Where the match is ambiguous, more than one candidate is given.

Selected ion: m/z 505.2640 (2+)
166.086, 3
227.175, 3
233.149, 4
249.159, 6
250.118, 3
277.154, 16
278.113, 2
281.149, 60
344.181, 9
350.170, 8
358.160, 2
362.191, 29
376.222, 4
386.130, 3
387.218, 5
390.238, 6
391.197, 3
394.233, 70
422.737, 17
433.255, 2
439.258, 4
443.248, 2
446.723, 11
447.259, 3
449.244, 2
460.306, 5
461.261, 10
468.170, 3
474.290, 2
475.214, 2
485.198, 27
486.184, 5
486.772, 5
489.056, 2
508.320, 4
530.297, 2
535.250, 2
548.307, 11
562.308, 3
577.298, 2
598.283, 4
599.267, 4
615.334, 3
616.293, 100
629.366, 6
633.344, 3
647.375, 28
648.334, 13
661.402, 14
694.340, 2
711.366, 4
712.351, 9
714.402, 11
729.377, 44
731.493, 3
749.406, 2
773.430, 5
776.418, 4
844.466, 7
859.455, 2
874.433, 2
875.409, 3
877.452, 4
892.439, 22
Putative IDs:
#1 SNSDVIIYV	very likely, 90%
PTMs: none; Elemental formula: C45H72N10O16; Theoretical neutral mass: 1008.5128 Da; Intensity explained: 55%; Cleavages seen: 3 of 8; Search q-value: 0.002; From protein: V-type proton ATPase catalytic subunit A (ATP6V1A, P38606); Location: 267-275; Protein's organism: Homo sapiens; Order taken from the database: S1-I6
Ions assigned:
166.086, 3 unknown
227.175, 3 int(II)
233.149, 4 unknown
249.159, 6 unknown
250.118, 3 unknown
277.154, 16 unknown
278.113, 2 unknown
281.149, 60 y2
344.181, 9 unknown
350.170, 8 unknown
358.160, 2 unknown
362.191, 29 unknown
376.222, 4 unknown
386.130, 3 b4-18
387.218, 5 unknown
390.238, 6 int(IIY)
391.197, 3 unknown
394.233, 70 y3
422.737, 17 unknown
433.255, 2 unknown
439.258, 4 unknown
443.248, 2 unknown
446.723, 11 unknown
447.259, 3 unknown
449.244, 2 unknown
460.306, 5 unknown
461.261, 10 unknown
468.170, 3 unknown
474.290, 2 unknown
475.214, 2 unknown
485.198, 27 b5-18
486.184, 5 b5-17
486.772, 5 unknown
489.056, 2 unknown
508.320, 4 unknown
530.297, 2 unknown
535.250, 2 unknown
548.307, 11 unknown
562.308, 3 unknown
577.298, 2 unknown
598.283, 4 b6-18
599.267, 4 b6-17
615.334, 3 unknown
616.293, 100 b6
629.366, 6 unknown
633.344, 3 unknown
647.375, 28 unknown
648.334, 13 unknown
661.402, 14 unknown
694.340, 2 unknown
711.366, 4 b7-18
712.351, 9 b7-17
714.402, 11 unknown
729.377, 44 b7
731.493, 3 unknown
749.406, 2 unknown
773.430, 5 unknown
776.418, 4 unknown
844.466, 7 unknown
859.455, 2 unknown
874.433, 2 b8-18
875.409, 3 b8-17
877.452, 4 unknown
892.439, 22 b8
Probable co-eluting peptide: IYVATVETL (2+), giving y2 233.15, b2 277.15, y3 362.19, b3 376.22, b4 447.26, y4 461.26, b5 548.31, y5 562.31, y6 633.34, b6 647.38, b7 776.42

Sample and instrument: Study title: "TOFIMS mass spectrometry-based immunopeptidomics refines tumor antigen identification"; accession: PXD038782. The sample was sourced from Homo sapiens. The sample: extract: HLA ligand immunoaffinity purification; method: Orbitrap Fusion Lumos DDA. No enzymatic digestion preceded the measurement of these peptides. Ions fragmented via CID.